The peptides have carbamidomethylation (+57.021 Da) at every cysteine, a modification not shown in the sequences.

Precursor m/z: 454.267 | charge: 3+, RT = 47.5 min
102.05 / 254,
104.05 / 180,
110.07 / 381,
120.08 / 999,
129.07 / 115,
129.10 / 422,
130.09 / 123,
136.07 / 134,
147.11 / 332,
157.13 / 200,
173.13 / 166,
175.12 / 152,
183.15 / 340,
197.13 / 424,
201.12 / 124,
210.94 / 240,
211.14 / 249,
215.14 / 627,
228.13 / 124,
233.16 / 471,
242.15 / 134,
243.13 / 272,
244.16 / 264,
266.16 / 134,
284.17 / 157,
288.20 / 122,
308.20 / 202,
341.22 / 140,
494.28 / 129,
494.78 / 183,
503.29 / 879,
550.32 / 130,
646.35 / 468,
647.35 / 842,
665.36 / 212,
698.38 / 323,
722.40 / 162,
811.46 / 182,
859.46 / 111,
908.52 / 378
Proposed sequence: EIIPPLLETAHK
How sure: 0.99
Molecular formula: C63H105N15O18
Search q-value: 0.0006
From protein: ATP-dependent (S)-NAD(P)H-hydrate dehydratase (LOC116304332, A0A6P8ISN3)
Annotated peaks: 503.29 y9++, 215.14 a2+, 129.10 y1-H2O+, 110.07 Imm-H, 908.52 y8+, 147.11 y1+, 698.38 y6+, 243.13 b2+, 102.05 a1+, 308.20 internal IPP, 811.46 y7+, 284.17 y2+, 266.16 y2-H2O+, 550.32 b5+, 494.28 y9-H2O++, 130.09 y1-NH3+

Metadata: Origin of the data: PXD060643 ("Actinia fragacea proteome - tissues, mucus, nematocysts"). Sample: Actinia fragacea. Recorded for this sample: extract: SDT buffer protein extract, trypsin digest. The protease here was trypsin. Acquisition instrument: Q Exactive HF.